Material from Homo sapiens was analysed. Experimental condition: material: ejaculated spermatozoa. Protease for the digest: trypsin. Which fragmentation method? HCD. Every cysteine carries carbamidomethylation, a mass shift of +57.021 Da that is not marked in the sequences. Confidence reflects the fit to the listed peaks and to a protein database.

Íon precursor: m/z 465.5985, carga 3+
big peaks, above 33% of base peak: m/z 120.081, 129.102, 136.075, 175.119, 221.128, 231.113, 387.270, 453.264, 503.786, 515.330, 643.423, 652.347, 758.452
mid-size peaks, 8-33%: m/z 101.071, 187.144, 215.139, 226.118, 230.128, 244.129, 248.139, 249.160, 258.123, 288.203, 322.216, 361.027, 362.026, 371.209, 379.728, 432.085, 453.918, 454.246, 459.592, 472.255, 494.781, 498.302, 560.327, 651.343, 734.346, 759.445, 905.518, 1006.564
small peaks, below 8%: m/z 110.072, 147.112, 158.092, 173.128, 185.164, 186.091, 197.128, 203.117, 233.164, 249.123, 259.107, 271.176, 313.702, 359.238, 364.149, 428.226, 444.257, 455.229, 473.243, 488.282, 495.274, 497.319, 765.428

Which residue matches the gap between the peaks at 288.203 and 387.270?
gap=99.067; residue=valine (V); residue mass=99.068

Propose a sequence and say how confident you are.
  QFLTFDKQVLR | 0.99

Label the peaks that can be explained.
imm. F at 120.081, y4 at 515.330, y1 at 175.119, y8++ at 503.786, TF-H2O internal at 231.113, y3 at 387.270, TF-CO internal at 221.128, y6 at 758.452, y5 at 643.423, y7++ at 453.264, y2 at 288.203, b2-H2O at 258.123, y4-NH3 at 498.302, b6-H2O at 734.346, y5++ at 322.216, a1 at 101.071, b3-H2O at 371.209, y9++ at 560.327, y7 at 905.518, LT internal at 215.139, a2 at 248.139, y6++ at 379.728, DK internal at 244.129, LT-CO internal at 187.144, y8 at 1006.564, b4-H2O at 472.255, y8-H2O++ at 494.781, precursor-H2O+++ at 459.592, y4-H2O at 497.319, y2-NH3 at 271.176, y1-NH3 at 158.092, y7-H2O++ at 444.257, LT-H2O internal at 197.128, TFD internal at 364.149, b4-NH3 at 473.243, b2-NH3 at 259.107, y5-NH3++ at 313.702, y8-NH3++ at 495.274, TF internal at 249.123

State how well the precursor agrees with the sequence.
The calculated m/z is 465.5979, so the error is +1.4 ppm.